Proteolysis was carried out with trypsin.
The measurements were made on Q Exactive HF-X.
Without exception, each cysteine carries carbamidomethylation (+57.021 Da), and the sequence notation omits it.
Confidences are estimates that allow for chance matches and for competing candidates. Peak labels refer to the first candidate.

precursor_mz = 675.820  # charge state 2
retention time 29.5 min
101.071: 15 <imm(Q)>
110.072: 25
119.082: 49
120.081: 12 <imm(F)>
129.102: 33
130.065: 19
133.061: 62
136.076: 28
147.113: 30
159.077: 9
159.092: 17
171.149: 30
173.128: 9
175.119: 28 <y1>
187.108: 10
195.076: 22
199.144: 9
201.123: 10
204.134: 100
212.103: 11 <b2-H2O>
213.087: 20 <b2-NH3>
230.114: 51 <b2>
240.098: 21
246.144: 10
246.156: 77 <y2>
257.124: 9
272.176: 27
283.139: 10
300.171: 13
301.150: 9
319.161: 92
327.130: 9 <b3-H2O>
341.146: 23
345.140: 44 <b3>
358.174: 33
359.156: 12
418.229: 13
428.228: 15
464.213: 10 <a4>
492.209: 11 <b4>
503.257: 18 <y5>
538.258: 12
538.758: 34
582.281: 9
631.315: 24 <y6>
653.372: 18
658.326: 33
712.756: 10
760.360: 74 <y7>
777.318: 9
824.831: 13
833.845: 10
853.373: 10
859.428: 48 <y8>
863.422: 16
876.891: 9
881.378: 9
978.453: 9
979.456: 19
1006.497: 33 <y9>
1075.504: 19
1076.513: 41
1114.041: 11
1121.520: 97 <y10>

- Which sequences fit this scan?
  TQDFVEQAADAR
Estimated confidence: secure, 99%
Not ruled out: nothing close

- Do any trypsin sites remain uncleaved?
  Missed cleavages: none.

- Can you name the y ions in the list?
  y1, y2, y5, y6, y7, y8, y9 and y10.

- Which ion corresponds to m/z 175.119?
  What appears at m/z 175.119 is y1, namely the last residue (R), charge 1+.